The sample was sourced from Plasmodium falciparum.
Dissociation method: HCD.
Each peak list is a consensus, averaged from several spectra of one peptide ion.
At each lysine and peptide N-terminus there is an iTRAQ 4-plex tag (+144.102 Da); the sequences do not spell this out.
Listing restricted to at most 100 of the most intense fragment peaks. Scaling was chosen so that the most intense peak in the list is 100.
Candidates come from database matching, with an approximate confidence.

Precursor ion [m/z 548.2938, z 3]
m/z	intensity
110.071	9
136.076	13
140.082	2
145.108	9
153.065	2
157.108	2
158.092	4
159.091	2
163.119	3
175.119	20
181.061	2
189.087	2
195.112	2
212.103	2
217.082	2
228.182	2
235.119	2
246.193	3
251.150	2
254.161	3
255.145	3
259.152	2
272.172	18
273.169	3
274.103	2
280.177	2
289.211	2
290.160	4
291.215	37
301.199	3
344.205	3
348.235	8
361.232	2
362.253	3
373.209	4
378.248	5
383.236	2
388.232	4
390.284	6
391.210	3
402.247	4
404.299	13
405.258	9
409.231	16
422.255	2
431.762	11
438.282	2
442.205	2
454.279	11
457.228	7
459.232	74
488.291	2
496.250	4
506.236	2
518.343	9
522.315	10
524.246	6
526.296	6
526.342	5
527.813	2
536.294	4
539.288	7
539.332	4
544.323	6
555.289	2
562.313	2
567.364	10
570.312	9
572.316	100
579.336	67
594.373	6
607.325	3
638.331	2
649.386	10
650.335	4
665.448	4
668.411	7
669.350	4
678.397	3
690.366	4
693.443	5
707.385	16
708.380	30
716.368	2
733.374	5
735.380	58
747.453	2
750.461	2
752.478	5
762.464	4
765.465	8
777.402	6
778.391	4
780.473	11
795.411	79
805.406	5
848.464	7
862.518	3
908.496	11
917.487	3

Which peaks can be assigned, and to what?
110.07 is H immonium, 136.08 is Y immonium, 145.11 is cleaved tag, 157.11 is y1-H2O+, 158.09 is y1-NH3+, 175.12 is y1+, 189.09 is int(SE-CO), 217.08 is int(SE), 235.12 is int(HP), 251.15 is int(LH), 254.16 is y2-H2O+, 255.15 is y2-NH3+, 272.17 is y2+, 273.17 is b1+, 274.10 is int(SEG), 344.21 is b2+, 409.23 is y3+, 442.21 is b3-NH3+, 459.23 is b3+, 522.32 is y4+, 544.32 is a4+, 555.29 is b4-NH3+, 562.31 is y5-NH3+, 572.32 is b4+, 579.34 is y5+, 650.34 is y11++, 690.37 is y6-H2O+, 707.39 is a5+, 708.38 is y6+, 735.38 is b5+, 777.40 is y7-H2O+, 778.39 is y7-NH3+, 795.41 is y7+, 848.46 is b6+, 908.50 is y8+, 917.49 is b7-H2O+

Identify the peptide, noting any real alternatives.
QADLYISEGLHPR
Assignment confidence: very high

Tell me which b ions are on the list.
b1, b2, b3, b4, b5 and b6.

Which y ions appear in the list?
y1, y2, y3, y4, y5, y6, y7, y8 and y11.